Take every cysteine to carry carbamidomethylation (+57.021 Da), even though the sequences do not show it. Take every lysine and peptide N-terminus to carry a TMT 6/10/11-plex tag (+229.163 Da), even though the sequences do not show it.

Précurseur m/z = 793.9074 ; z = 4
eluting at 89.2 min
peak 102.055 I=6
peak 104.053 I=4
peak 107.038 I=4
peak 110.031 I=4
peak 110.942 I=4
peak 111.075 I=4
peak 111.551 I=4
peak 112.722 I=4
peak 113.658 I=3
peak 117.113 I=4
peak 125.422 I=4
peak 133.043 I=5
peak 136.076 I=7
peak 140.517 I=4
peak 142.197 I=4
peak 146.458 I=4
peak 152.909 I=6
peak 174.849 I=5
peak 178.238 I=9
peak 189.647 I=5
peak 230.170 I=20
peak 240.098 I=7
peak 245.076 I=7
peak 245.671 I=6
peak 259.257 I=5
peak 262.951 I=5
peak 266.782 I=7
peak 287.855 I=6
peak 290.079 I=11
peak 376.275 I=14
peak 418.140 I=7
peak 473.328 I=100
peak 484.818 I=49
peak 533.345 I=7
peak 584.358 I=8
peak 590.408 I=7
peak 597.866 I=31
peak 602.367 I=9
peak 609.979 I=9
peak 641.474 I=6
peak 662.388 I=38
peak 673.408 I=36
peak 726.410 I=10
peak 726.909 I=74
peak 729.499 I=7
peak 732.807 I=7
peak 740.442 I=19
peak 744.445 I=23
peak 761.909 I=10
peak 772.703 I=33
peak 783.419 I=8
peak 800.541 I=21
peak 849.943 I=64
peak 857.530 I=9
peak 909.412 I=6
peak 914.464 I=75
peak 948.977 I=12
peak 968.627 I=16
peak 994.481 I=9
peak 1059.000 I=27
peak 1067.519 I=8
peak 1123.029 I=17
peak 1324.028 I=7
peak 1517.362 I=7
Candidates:
1. KAAAPAPEEEMDECEQALAAEPK	firm
Mods: only the fixed ones
Mass error: -1.0 ppm
Explained intensity: 73%
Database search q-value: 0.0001
Neutral mass: 3171.600 Da
Interpreted peaks: immonium E at 102.055, immonium M at 104.053, immonium C(cam) at 133.043, tag ion at 230.170, internal-DE at 245.076, internal-EC at 290.079, y1 at 376.275, internal-CEQ at 418.140, y2 at 473.328, b6^2 at 484.818, b7^2 at 533.345, y3-H2O at 584.358, b8^2 at 597.866, y3 at 602.367, b9^2 at 662.388, y4 at 673.408, b10^2 at 726.909, b3 at 729.499, y5 at 744.445, b11-H2O^2 at 783.419, b4 at 800.541, b12^2 at 849.943, y6 at 857.530, b13^2 at 914.464, b6 at 968.627, b14^2 at 994.481, b15^2 at 1059.000, b16^2 at 1123.029

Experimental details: Species: Felis catus. Conditions of this sample: material: kidney medulla. The protease here was trypsin. The experiment used Orbitrap Fusion Lumos as its mass spectrometer.